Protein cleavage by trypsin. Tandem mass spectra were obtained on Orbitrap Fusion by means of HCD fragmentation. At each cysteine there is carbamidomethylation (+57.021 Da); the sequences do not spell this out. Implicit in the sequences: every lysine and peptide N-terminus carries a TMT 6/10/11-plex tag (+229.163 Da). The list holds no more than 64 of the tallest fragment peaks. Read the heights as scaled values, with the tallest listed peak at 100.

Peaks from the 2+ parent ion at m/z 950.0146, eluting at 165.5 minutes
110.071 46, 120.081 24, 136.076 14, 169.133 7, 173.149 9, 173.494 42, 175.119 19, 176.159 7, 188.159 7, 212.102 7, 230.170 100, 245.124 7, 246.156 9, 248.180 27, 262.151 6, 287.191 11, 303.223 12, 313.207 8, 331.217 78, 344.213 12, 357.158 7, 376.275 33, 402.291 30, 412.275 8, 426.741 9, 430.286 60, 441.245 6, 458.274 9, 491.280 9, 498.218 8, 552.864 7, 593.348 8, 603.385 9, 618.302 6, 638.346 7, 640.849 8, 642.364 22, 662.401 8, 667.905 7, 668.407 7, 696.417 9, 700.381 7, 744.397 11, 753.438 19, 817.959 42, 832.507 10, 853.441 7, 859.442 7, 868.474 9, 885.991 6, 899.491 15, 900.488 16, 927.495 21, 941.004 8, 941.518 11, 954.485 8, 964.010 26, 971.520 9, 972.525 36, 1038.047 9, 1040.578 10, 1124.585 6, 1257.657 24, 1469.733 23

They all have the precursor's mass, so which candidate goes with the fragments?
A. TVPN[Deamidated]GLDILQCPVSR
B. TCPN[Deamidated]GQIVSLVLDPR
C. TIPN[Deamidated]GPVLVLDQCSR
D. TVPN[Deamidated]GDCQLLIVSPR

A fits best.

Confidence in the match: 0.98
Fragment assignments: 175.119 = y1+, 230.170 = intact tag, 245.124 = y2-NH3+, 262.151 = y2+, 303.223 = a1+, 331.217 = b1+, 357.158 = int(CPV), 402.291 = a2+, 412.275 = b2-H2O+, 430.286 = b2+, 441.245 = y4-NH3+, 458.274 = y4+, 498.218 = int(PN[Deamidated]GLD), 618.302 = y5+, 642.364 = b4+, 859.442 = y7+, 927.495 = b7+, 941.004 = prec-H2O++, 972.525 = y8+, 1040.578 = b8+, 1257.657 = y11+, 1469.733 = y13+